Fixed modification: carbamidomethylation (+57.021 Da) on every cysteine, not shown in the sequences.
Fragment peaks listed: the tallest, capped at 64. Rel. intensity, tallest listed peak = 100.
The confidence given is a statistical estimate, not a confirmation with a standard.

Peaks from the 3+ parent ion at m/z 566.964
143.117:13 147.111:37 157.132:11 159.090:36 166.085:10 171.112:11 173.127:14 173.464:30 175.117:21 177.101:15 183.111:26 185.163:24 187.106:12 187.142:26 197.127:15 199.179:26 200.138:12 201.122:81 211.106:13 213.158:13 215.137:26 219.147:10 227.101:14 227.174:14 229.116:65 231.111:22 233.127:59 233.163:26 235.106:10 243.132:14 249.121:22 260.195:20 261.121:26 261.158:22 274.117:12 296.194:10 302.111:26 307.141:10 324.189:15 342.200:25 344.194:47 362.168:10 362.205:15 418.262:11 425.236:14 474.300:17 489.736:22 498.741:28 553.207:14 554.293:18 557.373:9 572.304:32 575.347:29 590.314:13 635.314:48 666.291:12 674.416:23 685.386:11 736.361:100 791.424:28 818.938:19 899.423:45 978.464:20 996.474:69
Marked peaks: 147.111 is y1; 185.163 is int VI-CO; 187.142 is int TI-CO; 197.127 is int TI-H2O; 201.122 is a2; 211.106 is b2-H2O; 213.158 is int VI; 215.137 is int TI; 229.116 is b2; 231.111 is int FT-H2O; 233.127 is int PY-CO; 233.163 is int IF-CO; 249.121 is int FT; 260.195 is y2; 261.121 is int PY; 261.158 is int IF; 324.189 is b3-H2O; 342.200 is b3; 344.194 is int IFT-H2O; 362.168 is int PYT; 362.205 is int IFT; 418.262 is y4; 489.736 is y9-H2O^2; 498.741 is y9^2; 572.304 is b5-H2O; 590.314 is b5; 635.314 is y6; 685.386 is b6-H2O; 736.361 is y7; 899.423 is y8; 978.464 is y9-H2O; 996.474 is y9
Possible sequences:
1. EVIFTIPYTGCGTIK (0.99)
Mods: only the fixed ones | Chemical formula: C78H123N17O23S | Theoretical neutral mass: 1697.8698 Da | Explained intensity: 65% | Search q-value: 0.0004 | Neutral mass: 1697.870 Da | Order not shown by the fragments: E1-V2, F4-T5, G10-C11, G12-T13

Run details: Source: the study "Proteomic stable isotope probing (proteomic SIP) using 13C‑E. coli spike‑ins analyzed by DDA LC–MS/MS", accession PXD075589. Experimental condition: organism: mouse gut microbiome with Escherichia coli spike-in; material: feces peptides spiked with E. coli peptides; treatment: 13C-labeled E. coli peptide spike-in; dose: 50 atom% 13C. The peptides come from proteins digested with trypsin. The spectra come from Orbitrap Fusion, and fragmentation was by HCD.